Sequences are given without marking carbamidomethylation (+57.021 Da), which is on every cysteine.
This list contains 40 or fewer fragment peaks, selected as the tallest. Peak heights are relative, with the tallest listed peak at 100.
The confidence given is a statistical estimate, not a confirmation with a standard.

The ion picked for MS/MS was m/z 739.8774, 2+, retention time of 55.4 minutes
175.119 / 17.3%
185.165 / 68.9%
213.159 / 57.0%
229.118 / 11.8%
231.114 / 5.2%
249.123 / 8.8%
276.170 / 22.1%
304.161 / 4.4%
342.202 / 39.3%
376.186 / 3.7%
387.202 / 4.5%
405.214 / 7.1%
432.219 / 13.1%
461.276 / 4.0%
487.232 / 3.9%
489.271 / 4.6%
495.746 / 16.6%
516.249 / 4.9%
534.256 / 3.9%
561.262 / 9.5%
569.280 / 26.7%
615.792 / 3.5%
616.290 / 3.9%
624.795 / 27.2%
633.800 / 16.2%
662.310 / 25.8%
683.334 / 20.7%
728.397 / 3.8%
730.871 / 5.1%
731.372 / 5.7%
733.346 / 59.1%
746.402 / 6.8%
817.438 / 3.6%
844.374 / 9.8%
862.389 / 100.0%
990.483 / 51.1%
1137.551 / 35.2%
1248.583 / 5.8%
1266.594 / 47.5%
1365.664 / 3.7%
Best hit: IVEFKEATEQER (confidence 99%)
Formula: C64H103N17O23
Theoretical neutral mass: 1477.7413 Da
Mass error: -0.7 ppm
Bond coverage: 11 of 11
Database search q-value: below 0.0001
From protein: Bifunctional protein GlmU (glmU, Q5LPQ1)
Location: 152-163
Observed mass: 1477.740 Da
Order not shown by the fragments: none
Peak annotations:
* 175.12 = y1
* 185.17 = a2
* 213.16 = b2
* 229.12 = int VE
* 276.17 = int FK
* 304.16 = y2
* 342.20 = b3
* 376.19 = int VEF
* 387.20 = int EFK-H2O
* 405.21 = int EFK
* 432.22 = y3
* 461.28 = a4
* 487.23 = y8-NH3++
* 489.27 = b4
* 495.75 = y8++
* 534.26 = int EFKE
* 561.26 = y4
* 569.28 = y9++
* 624.80 = y10-H2O++
* 633.80 = y10++
* 662.31 = y5
* 683.33 = y11++
* 728.40 = b6-H2O
* 730.87 = parent-H2O++
* 731.37 = parent-H2O++ 13C
* 733.35 = y6
* 746.40 = b6
* 817.44 = b7
* 844.37 = y7-H2O
* 862.39 = y7
* 990.48 = y8
* 1137.55 = y9
* 1248.58 = y10-H2O
* 1266.59 = y10
* 1365.66 = y11

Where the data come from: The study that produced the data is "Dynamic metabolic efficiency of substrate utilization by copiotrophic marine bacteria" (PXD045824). The study's record names Alteromonas macleodii and Ruegeria pomeroyi DSS-3. Experimental condition: strain: DSS-3; material: cells; medium: acetate. The peptides result from digestion with trypsin. Which instrument? Orbitrap Fusion.